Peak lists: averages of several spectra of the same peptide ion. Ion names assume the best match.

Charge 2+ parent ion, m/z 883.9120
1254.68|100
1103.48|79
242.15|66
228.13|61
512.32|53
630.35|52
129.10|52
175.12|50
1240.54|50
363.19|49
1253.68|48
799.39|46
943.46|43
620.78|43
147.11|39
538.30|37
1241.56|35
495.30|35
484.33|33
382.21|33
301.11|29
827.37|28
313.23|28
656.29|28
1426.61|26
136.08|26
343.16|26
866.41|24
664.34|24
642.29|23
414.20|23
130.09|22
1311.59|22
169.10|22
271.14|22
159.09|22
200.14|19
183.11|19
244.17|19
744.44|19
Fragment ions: 175.12 (y1 +R) | 538.30 (y4 +SYL) | 943.46 (y7 +FEE) | 1103.48 (y8 +C(cam)) | 1240.54 (y9 +H) | 620.78 (y9²⁺) | 1311.59 (y10 +A) | 656.29 (y10²⁺) | 1426.61 (y11 +D) | 827.37 (y14²⁺ +GGI) | 228.13 (b3 +IGG) | 664.34 (b7) | 200.14 (a3) | 343.16 (GGID internal) | 136.08 (immonium Y) | 1241.56 (y9 13C)
Sequences that fit:
1. IGGIDAHC(cam)FEESYLR (99%)
PTMs: carbamidomethylation on C8; Chemical formula: C77H115N21O25S; Monoisotopic mass: 1765.8094 Da; Share of listed intensity explained: 40%; Species: Escherichia coli; Residues the ladder does not order: F9-E11, S12-L14

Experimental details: Source organism: Escherichia coli. Tandem mass spectra were obtained by HCD.